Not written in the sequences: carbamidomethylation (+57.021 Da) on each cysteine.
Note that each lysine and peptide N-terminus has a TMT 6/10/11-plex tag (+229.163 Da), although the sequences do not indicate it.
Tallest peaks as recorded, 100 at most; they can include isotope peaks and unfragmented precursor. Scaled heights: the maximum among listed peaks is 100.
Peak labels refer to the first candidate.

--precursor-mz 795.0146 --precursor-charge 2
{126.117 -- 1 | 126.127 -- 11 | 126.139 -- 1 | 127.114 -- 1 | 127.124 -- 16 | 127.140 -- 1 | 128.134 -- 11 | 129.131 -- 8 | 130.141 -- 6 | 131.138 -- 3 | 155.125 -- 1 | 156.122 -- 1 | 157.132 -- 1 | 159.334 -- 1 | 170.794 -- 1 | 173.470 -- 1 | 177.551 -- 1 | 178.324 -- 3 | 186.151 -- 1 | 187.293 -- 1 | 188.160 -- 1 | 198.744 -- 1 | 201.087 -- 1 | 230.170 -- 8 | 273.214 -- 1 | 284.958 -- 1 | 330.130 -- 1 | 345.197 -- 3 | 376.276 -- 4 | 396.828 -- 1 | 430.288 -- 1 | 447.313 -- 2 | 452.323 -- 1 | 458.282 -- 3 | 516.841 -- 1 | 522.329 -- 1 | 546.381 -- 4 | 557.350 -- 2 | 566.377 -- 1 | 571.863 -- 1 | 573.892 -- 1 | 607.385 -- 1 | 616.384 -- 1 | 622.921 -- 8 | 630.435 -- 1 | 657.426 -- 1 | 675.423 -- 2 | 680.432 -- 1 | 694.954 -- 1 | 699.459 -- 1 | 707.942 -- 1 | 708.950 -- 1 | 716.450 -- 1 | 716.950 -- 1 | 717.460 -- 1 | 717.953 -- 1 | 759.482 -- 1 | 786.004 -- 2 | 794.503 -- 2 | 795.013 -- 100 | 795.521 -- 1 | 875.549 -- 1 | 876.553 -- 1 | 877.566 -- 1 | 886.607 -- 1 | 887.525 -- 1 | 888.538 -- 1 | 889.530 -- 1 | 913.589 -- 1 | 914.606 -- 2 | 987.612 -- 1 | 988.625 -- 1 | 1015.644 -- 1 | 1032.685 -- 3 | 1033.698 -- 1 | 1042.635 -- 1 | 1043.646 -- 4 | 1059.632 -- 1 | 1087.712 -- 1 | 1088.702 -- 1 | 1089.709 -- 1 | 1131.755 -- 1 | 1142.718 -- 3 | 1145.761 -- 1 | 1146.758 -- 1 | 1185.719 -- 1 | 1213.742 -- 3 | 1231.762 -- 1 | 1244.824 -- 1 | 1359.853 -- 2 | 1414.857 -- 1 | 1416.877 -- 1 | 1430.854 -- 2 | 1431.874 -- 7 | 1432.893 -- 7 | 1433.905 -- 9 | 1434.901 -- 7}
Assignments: 376.28 is y1, 447.31 is y2, 546.38 is y3, 675.42 is y4, 1032.69 is y5, 516.84 is y5 2+, 1131.76 is y6, 566.38 is y6 2+, 1244.82 is y7, 622.92 is y7 2+, 345.20 is b1, 458.28 is b2, 557.35 is b3, 914.61 is b4, 1043.65 is b5, 522.33 is b5 2+, 1142.72 is b6, 571.86 is b6 2+, 1213.74 is b7, 607.39 is b7 2+, 1015.64 is y5-NH3, 430.29 is a2, 886.61 is a4, 786.00 is p-H2O 2+, 795.01 is p 2+, 699.46 is internal IVKE, 230.17 is cleaved tag, 126.12 is reporter ion, 126.13 is reporter ion, 127.12 is reporter ion, 128.13 is reporter ion, 129.13 is reporter ion, 130.14 is reporter ion, 131.14 is reporter ion, 795.52 is p 2+ 13C, 1033.70 is y5 13C
Peptide call: DIVKEVAK, near certain
Modified residues: only the fixed ones | Calculated monoisotopic mass: 1588.0168 Da | Matched intensity: 76% | Bonds covered: 7 of 7 | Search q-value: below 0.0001 | Measured neutral mass: 1588.015 Da

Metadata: Derived from Homo sapiens. The proteins had been digested by trypsin. Recorded with HCD fragmentation (instrument: Orbitrap Fusion Lumos).